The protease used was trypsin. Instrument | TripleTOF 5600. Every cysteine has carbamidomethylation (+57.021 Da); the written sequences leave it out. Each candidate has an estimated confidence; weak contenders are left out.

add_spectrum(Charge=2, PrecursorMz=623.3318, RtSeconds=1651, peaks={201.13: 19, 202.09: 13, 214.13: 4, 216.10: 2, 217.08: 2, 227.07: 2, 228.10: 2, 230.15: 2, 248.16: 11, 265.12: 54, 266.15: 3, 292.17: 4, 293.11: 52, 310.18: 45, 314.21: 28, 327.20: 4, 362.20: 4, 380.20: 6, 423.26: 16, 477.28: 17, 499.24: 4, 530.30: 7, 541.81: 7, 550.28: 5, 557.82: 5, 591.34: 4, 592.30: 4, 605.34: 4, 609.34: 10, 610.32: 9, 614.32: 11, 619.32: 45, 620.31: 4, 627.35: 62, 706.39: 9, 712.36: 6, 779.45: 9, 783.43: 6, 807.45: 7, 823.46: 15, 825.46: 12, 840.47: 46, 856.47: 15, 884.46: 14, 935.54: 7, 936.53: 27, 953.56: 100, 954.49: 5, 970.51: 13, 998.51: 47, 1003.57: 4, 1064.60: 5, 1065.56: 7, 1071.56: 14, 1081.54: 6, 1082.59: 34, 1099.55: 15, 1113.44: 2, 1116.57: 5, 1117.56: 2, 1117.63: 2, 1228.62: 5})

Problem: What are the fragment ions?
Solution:
internal GR 214.13
y2-18 230.15
y2 248.16
a2 265.12
b2 293.11
y3 362.20
internal PPAN 380.20
y9^2+ 477.28
y10^2+ 541.81
b10^2+ 550.28
y6-18 609.34
y6-17 610.32
p-18^2+ 614.32
b5 619.32
y6 627.35
y8 840.47
a8 856.47
b8 884.46
y9-18 935.54
y9-17 936.53
y9 953.56
a9 970.51
b9 998.51
y10-18 1064.60
y10-17 1065.56
a10 1071.56
b10-18 1081.54
y10 1082.59
b10 1099.55

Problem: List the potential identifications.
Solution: YELGRPPANTK, 99%

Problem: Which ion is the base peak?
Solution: m/z 953.56, ion y9, the last 9 residues (LGRPPANTK), charge 1+.

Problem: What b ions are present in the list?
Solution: b2, b5, b8, b9 and b10.

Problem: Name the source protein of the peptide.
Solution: 40S ribosomal protein S8 (acadm, A0A8K9Y1D3), residues 27 to 37; the same sequence is also encoded elsewhere (other genes: 5).